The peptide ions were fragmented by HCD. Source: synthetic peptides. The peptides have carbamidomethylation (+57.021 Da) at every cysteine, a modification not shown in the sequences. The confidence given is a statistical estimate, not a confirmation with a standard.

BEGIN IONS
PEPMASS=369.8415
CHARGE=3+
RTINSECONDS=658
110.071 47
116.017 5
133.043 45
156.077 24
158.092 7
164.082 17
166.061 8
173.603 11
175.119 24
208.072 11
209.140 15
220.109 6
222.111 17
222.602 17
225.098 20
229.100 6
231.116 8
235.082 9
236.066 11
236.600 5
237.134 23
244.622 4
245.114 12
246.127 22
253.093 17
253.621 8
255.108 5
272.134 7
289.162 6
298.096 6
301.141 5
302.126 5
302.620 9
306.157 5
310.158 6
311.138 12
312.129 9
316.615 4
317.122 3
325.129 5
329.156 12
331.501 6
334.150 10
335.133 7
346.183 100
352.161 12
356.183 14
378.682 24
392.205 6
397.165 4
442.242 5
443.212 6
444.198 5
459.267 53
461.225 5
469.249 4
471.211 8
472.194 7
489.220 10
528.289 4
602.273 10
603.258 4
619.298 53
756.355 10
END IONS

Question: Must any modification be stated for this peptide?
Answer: No.

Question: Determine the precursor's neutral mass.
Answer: 1106.503 Da, which is the difference m/z − 1.00728 multiplied by 3.

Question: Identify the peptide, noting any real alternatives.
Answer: DHVHCLGNR (99%)

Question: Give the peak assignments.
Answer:
110.071	immonium H
133.043	immonium C(cam)
158.092	y1-NH3
175.119	y1
209.140	int. HV-CO
225.098	a2
235.082	b2-H2O
237.134	int. HV
245.114	b4++
253.093	b2
272.134	y2-NH3
289.162	y2
298.096	int. HC
325.129	b5++
329.156	y3-NH3
331.501	y8+++
334.150	b3-H2O
346.183	y3
352.161	b3
378.682	y6++
397.165	int. VHC
442.242	y4-NH3
459.267	y4
461.225	a4
471.211	b4-H2O
489.220	b4
602.273	y5-NH3
619.298	y5
756.355	y6